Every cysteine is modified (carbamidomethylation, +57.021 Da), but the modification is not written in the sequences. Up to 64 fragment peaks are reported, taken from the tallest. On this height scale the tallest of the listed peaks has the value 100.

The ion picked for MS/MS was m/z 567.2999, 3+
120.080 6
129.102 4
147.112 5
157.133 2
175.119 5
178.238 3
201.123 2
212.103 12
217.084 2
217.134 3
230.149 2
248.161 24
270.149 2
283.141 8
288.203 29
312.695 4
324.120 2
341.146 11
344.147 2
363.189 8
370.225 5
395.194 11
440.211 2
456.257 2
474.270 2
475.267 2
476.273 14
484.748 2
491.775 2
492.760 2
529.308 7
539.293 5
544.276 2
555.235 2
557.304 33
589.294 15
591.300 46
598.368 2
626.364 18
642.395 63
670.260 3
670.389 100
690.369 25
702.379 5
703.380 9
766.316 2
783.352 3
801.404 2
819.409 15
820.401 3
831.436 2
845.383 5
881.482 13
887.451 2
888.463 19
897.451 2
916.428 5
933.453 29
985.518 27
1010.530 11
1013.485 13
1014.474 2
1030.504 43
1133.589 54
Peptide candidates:
#1 ALRDTLPNEVDLN[Deamidated]TK, probability 0.99
Calculated monoisotopic mass: 1698.8788 Da; Precursor error: -0.6 ppm; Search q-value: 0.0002; Neutral mass: 1698.878 Da
Annotation:
b6+: 670.389
a6+: 642.395
y5+: 591.300
y9+: 1030.504
b5+: 557.304
y8+: 933.453
y6+: 690.369
y2+: 248.161
y7+: 819.409
y4+: 476.273
b8+: 881.482
y9-NH3+: 1013.485
int. PN: 212.103
b9+: 1010.530
int. PNE: 341.146
y3+: 363.189
a5+: 529.308
b5-H2O+: 539.293
y1+: 147.112
y8-NH3+: 916.428
y1-H2O+: 129.102
y2-H2O+: 230.149
int. PNEV: 440.211
y7-H2O+: 801.404
b5-H2O++: 270.149
int. DT: 217.084
int. EVD: 344.147
a2+: 157.133
b4+: 456.257

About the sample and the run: Species in the dataset: Spodoptera frugiperda and Trichoplusia ni. Recorded for this sample: strain: High Five; material: cells; extract: tryptic peptides, high pH reversed-phase prefractionated; method: MaxQuant Andromeda peak list, HCD FTMS. The peptides result from digestion with trypsin. Fragments with a clear isotope pattern were recalculated as singly charged ions.